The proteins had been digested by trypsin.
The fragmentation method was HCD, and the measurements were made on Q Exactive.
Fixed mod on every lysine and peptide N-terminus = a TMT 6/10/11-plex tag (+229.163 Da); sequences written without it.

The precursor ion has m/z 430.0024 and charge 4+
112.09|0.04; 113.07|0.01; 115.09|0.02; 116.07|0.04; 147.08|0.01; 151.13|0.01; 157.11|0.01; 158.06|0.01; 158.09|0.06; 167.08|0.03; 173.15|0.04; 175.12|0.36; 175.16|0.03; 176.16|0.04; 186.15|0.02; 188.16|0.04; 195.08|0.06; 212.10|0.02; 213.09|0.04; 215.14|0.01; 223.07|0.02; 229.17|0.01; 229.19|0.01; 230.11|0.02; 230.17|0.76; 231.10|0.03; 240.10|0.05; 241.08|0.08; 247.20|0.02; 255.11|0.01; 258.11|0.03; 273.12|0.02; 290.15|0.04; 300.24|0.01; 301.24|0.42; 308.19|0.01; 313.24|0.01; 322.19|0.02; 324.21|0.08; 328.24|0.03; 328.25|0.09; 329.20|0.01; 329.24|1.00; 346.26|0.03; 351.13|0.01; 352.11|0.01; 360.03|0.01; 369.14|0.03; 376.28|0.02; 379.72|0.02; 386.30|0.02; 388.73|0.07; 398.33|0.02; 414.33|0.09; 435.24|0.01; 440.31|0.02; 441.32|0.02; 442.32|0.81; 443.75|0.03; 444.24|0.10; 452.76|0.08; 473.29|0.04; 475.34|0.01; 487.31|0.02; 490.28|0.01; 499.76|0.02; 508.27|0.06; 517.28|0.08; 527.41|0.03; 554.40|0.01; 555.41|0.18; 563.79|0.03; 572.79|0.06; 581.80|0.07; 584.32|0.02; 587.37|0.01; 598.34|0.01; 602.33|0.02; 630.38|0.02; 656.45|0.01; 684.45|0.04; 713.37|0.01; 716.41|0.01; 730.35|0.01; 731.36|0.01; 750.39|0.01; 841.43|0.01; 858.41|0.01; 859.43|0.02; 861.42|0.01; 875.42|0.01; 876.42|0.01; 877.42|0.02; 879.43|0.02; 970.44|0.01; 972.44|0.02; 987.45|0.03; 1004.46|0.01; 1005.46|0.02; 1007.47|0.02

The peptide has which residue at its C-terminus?
Arginine [R].

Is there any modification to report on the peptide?
No, there is none to report.

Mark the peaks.
| m/z | ion |
|---|---|
| 175.12 | y_1 +R |
| 290.15 | y_2 +D |
| 324.21 | y_3²⁺ +K |
| 388.73 | y_4²⁺ +E |
| 452.76 | y_5²⁺ +Q |
| 517.28 | y_6²⁺ +E |
| 581.80 | y_7²⁺ +E |
| 329.24 | b_1 +V |
| 442.32 | b_2 +L |
| 555.41 | b_3 +L |
| 684.45 | b_4 +E |
| 157.11 | y_1-H2O |
| 158.09 | y_1-NH3 |
| 273.12 | y_2-NH3 |
| 630.38 | y_3-NH3 |
| 379.72 | y_4-H2O²⁺ |
| 443.75 | y_5-H2O²⁺ |
| 444.24 | y_5-NH3²⁺ |
| 508.27 | y_6-H2O²⁺ |
| 572.79 | y_7-H2O²⁺ |
| 301.24 | a_1 |
| 414.33 | a_2 |
| 527.41 | a_3 |
| 656.45 | a_4 |
| 230.11 | internal EQ-CO |
| 240.10 | internal EQ-H2O |
| 258.11 | internal EQ |
| 473.29 | internal KD |
| 487.31 | internal EK |
| 584.32 | internal EKD-H2O |
| 602.33 | internal EKD |
| 112.09 | immonium R-NH3 |
| 230.17 | whole tag |

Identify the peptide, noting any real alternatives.
VLLEEQEKDR
Match confidence: firm

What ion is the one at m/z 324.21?
You are looking at y_3²⁺ at m/z 324.21, which corresponds to the last 3 residues (KDR), charge 2+.